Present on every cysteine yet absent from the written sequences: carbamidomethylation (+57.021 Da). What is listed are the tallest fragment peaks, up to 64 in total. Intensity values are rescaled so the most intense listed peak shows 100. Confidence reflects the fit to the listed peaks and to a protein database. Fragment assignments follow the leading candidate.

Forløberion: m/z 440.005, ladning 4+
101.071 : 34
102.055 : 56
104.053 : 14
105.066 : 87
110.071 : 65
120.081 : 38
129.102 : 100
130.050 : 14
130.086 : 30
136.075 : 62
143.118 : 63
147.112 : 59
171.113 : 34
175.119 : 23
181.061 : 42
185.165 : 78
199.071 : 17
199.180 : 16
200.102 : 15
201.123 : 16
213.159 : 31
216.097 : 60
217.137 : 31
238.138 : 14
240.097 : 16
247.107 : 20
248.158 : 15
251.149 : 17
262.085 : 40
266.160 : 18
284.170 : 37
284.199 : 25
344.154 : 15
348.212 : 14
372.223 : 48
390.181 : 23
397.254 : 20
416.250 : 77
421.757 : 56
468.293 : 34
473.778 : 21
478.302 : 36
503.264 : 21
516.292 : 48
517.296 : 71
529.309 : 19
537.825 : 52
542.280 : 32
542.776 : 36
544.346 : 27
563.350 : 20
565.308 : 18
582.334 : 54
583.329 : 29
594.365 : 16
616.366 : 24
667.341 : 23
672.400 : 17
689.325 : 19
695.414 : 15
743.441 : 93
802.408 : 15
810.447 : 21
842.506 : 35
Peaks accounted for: 147.112 (y1 +K), 248.158 (y2 +T), 416.250 (y4 +PA), 544.346 (y5 +K), 672.400 (y6 +Q), 743.441 (y7 +A), 372.223 (y7 2+), 842.506 (y8 +V), 421.757 (y8 2+), 478.302 (y9 2+ +I), 563.350 (y11 2+ +GI), 390.181 (b3 +M[Oxidation]KN), 503.264 (b4 +L), 689.325 (b6 +EG), 802.408 (b7 +I), 129.102 (y1-H2O), 130.086 (y1-NH3), 101.071 (Q immonium), 102.055 (E immonium), 104.053 (M immonium)
Likeliest peptide: M[Oxidation]KNLEGIIVAQKPATK, almost certain, 99%
Modified residues: oxidation on M1
Formula: C77H137N21O23S
Calculated monoisotopic mass: 1755.9917 Da
Intensity explained: 36%
Bond coverage: 12 of 15
Neutral mass: 1755.991 Da

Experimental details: Species sampled: Homo sapiens. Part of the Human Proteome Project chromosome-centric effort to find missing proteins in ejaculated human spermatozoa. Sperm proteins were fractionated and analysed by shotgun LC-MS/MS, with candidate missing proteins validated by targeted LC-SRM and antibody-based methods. Sample conditions: material: ejaculated spermatozoa. Enzyme used for proteolysis: trypsin. Fragmented using HCD.